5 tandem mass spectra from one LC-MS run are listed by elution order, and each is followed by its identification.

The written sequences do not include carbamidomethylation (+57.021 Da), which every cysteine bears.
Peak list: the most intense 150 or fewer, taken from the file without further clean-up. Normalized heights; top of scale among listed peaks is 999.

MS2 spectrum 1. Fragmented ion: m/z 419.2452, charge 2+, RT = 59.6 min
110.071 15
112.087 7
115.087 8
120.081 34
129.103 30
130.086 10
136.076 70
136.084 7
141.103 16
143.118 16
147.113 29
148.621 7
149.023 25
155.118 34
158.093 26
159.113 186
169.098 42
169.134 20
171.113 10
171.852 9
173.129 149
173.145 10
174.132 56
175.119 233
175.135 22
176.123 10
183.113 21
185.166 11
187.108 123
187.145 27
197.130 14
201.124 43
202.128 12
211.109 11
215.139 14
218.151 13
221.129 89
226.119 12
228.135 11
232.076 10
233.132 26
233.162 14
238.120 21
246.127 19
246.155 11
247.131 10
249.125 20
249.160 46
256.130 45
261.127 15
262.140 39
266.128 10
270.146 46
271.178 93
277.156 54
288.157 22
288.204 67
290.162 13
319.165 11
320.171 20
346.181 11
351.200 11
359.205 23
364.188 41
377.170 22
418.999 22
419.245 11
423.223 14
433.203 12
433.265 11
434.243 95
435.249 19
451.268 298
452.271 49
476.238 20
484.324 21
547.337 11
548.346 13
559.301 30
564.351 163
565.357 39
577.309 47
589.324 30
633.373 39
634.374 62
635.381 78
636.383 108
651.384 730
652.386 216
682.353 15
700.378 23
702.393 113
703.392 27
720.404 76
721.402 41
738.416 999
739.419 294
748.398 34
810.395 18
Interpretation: VSSLYLR (99%)
Bonds covered: 6 of 6
Neutral mass: 836.476 Da
Peaks accounted for: y1 (175.12), y2 (288.20), y3 (451.27), y4 (564.35), y5 (651.38), y6 (738.42), b2 (187.11), y1-NH3 (158.09), y2-NH3 (271.18), y3-NH3 (434.24), y5-H2O (633.37), y6-H2O (720.40), b2-H2O (169.10), b3-H2O (256.13), a2 (159.11), precursor++ (419.25), int(SL-CO) (173.13), int(SL-H2O) (183.11), int(SL) (201.12), int(LY-CO) (249.16), int(SSL-H2O) (270.15), int(LY) (277.16), int(SSL) (288.16), int(SLY) (364.19), immonium R-NH3 (112.09), immonium Y (136.08), y1 13C (176.12), int(SL) 13C (202.13), y3-NH3 13C (435.25), y3 13C (452.27), y4 13C (565.36), y5 13C (652.39), y6-H2O 13C (721.40), y6 13C (739.42)

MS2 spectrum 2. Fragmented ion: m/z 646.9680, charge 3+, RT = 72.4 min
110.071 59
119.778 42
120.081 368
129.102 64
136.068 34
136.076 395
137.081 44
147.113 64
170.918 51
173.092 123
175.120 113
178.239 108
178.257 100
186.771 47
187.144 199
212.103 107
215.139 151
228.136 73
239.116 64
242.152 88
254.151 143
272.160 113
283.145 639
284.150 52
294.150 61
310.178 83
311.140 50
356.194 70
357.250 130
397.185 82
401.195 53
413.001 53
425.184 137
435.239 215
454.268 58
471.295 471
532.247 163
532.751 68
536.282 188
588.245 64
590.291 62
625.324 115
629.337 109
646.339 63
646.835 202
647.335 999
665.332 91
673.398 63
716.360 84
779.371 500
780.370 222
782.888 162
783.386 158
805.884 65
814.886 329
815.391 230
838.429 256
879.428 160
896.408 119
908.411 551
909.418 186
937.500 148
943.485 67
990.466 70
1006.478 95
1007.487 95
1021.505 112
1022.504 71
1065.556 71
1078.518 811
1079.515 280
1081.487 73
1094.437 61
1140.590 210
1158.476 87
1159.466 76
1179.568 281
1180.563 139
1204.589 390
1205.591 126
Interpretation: FYGETHPTSDM(ox)SVPNLK (90%)
Bonds covered: 6 of 16
Neutral mass: 1937.882 Da
Peaks accounted for: y1 (147.11), y4 (471.30), y9 (1006.48), y11 (1204.59), y15++ (814.89), y16++ (896.41), b2 (311.14), y1-H2O (129.10), y4-NH3 (454.27), y11-CH4SO (1140.59), y15-CH4SO++ (782.89), y15-H2O++ (805.88), a2 (283.15), immonium H (110.07), immonium F (120.08), immonium Y (136.08), immonium Y 13C (137.08), a2 13C (284.15), y15-CH4SO++ 13C (783.39), y15++ 13C (815.39), y9 13C (1007.49), y11 13C (1205.59)
Looks chimeric with: ITGLENETPYR (2+, m/z 646.83): y1 (175.12), b2 (215.14), b3 (272.16), y3 (435.24), y4 (536.28), y6 (779.37), y7 (908.41), y9 (1078.52), y10 (1179.57)

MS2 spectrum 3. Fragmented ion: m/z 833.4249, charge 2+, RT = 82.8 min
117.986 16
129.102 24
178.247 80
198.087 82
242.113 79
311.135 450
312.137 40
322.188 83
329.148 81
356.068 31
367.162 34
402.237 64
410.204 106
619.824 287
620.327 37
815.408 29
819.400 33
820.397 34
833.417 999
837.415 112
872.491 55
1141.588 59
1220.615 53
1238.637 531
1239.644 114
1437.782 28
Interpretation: (ac)-AQSVPPGDIQTQPGTK (90%)
Bonds covered: 6 of 15
Neutral mass: 1664.835 Da
Peaks accounted for: y4 (402.24), y8 (872.49), y11 (1141.59), y12 (1238.64), y12++ (619.82), b2 (242.11), b3 (329.15), y1-H2O (129.10), y12-H2O (1220.62), b3-H2O (311.14), b4-H2O (410.20), int(PPGD) (367.16), b3-H2O 13C (312.14), y12++ 13C (620.33), y12 13C (1239.64)

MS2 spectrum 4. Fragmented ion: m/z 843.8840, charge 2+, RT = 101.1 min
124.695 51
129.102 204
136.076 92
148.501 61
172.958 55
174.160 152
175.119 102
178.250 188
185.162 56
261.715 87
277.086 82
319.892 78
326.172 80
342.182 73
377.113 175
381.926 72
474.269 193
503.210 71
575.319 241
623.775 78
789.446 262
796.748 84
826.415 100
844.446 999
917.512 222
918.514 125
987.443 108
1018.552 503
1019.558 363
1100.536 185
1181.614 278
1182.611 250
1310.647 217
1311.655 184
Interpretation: DNM(ox)EYTQTLTGLER (99%)
Bonds covered: 8 of 13
Neutral mass: 1685.753 Da
Peaks accounted for: y1 (175.12), y4 (474.27), y5 (575.32), y7 (789.45), y8 (917.51), y9 (1018.55), y10 (1181.61), y11 (1310.65), b3 (377.11), int(M(ox)E) (277.09), immonium Y (136.08), y8 13C (918.51), y9 13C (1019.56), y10 13C (1182.61), y11 13C (1311.66)

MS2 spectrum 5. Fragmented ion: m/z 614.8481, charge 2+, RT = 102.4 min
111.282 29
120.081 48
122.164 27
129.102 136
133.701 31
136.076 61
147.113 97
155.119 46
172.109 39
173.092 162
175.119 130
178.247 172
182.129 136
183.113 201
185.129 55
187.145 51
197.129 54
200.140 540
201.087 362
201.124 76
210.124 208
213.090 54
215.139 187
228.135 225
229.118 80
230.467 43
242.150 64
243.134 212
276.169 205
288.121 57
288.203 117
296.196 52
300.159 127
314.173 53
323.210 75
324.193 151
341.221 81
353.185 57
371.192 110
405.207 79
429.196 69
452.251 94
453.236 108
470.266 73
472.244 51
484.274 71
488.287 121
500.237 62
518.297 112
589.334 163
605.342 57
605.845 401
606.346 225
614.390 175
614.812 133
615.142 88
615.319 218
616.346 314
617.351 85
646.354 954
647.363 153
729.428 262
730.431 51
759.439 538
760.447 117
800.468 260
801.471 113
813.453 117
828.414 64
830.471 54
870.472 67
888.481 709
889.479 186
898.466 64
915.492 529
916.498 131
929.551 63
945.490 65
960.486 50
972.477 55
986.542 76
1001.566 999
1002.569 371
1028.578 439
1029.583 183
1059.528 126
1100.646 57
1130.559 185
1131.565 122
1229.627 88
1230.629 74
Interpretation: QVIELGALETR (99%)
Bonds covered: 10 of 10
Neutral mass: 1227.682 Da
Peaks accounted for: y1 (175.12), y2 (276.17), y3 (405.21), y4 (518.30), y5 (589.33), y6 (646.35), y7 (759.44), y8 (888.48), y9 (1001.57), y10 (1100.65), b2 (228.14), b3 (341.22), b4 (470.27), y8-H2O (870.47), b2-H2O (210.12), b3-H2O (323.21), b3-NH3 (324.19), b4-H2O (452.25), b4-NH3 (453.24), a2 (200.14), precursor-H2O++ (605.85), int(AL) (185.13), int(IE-CO) (215.14), int(LGA) (242.15), int(IE) (243.13), int(ELG) (300.16), int(ALE) (314.17), int(ELGA) (371.19), precursor-H2O++ 13C (606.35), y6 13C (647.36), y7 13C (760.45), y8 13C (889.48), y9 13C (1002.57)

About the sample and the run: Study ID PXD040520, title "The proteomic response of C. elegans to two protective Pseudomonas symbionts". Origin (species): Caenorhabditis elegans. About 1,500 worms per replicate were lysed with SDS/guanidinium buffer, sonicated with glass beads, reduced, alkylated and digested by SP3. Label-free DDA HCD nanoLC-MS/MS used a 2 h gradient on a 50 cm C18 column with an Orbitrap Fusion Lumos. Recorded for this sample: material: whole body; genotype: wild type; treatment: Escherichia coli OP50 (control); time: 12 h post L4 (young adult); medium: peptone-free medium plates. Proteolysis: trypsin. Spectra were acquired by HCD fragmentation; the instrument was Orbitrap Fusion Lumos.